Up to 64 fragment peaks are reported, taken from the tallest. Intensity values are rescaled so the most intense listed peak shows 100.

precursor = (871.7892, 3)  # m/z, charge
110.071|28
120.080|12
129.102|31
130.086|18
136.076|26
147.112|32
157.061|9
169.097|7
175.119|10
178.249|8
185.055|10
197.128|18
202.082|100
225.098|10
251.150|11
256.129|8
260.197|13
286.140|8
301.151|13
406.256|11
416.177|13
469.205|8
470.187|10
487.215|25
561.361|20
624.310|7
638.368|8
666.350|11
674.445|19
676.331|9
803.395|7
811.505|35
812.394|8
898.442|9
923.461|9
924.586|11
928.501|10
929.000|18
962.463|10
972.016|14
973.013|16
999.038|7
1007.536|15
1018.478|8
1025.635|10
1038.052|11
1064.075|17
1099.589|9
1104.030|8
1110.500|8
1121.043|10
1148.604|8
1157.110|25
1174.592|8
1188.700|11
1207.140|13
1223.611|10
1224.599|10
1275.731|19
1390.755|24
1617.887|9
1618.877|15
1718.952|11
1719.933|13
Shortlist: {"SNVDAIASHTGGLN(+0.98)SYTIHLTSIIK": "high"}
Modifications: deamidation on N14 | Theoretical neutral mass: 2612.3446 Da | Cleavages seen: 19 of 24 | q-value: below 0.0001 | Order taken from the database: S1-N2, H9-T10, G11-L13, T21-S22
What each peak is:
* 147.112 = y1
* 260.197 = y2
* 561.361 = y5
* 674.445 = y6
* 811.505 = y7
* 406.256 = y7^2
* 924.586 = y8
* 1025.635 = y9
* 1188.700 = y10
* 1275.731 = y11
* 638.368 = y11^2
* 1390.755 = y12
* 1617.887 = y15
* 928.501 = y17^2
* 972.016 = y18^2
* 1007.536 = y19^2
* 1064.075 = y20^2
* 1099.589 = y21^2
* 1157.110 = y22^2
* 202.082 = b2
* 301.151 = b3
* 416.177 = b4
* 487.215 = b5
* 1223.611 = b13
* 1121.043 = b22^2
* 129.102 = y1-18
* 130.086 = y1-17
* 1148.604 = y22-17^2
* 185.055 = b2-17
* 469.205 = b5-18
* 470.187 = b5-17
* 225.098 = internal SH
* 251.150 = internal IH
* 286.140 = internal VDA
* 110.071 = imm H
* 136.076 = imm Y
* 929.000 = y17^2 M+1
* 1618.877 = y15 M+1

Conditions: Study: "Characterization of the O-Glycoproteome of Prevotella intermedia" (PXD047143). Material from Prevotella intermedia ATCC 25611 = DSM 20706 was analysed. The sample: strain: ATCC 25611. Digested with trypsin. Measured on Orbitrap Fusion Lumos.